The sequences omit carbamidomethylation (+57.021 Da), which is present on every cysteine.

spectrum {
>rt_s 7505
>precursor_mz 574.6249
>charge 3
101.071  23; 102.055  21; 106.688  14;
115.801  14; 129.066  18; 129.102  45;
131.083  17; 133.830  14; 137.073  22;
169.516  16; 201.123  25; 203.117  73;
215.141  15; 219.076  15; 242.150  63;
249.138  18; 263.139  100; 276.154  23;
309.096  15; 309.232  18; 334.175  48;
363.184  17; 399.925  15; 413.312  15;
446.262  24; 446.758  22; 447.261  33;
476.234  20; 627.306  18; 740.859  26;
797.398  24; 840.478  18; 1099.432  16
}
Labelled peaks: 101.071 = a2, 102.055 = imm E, 129.066 = b2, 129.102 = y1-H2O, 242.150 = b3, 276.154 = y2, 476.234 = y4, 740.859 = y13²⁺, 797.398 = y14²⁺
Possible sequences:
1. GALDLSFKDEAVAEEK (90%)
Modifications: none | Formula: C75H120N18O28 | Calculated monoisotopic mass: 1720.8519 Da | Error: +0.5 ppm | Share of listed intensity explained: 30% | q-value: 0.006 | Taxon: Physcomitrium patens | Neutral mass: 1720.853 Da | Order not fixed by the main ion series: G1-A2, D4-V12, A13-E14, E15-K16

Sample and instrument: Organism(s): Physcomitrium patens. The study asks how loss of the plastid/mitochondrial glutathione reductase GR1 affects the moss proteome and redox balance. Wild-type background (redox sensor line) and gr1 knockout protonema were metabolically labelled with 15N and mixed, under low light or after 1 h of high light, with one label swap per light condition. The sample: material: protonema; treatment: low light; mixed genotypes: wild type background (plastid roGFP2 sensor line) and gr1 knockout. The protein sample was treated with trypsin for digestion. For these measurements the instrument was Q Exactive and fragmentation was done by HCD.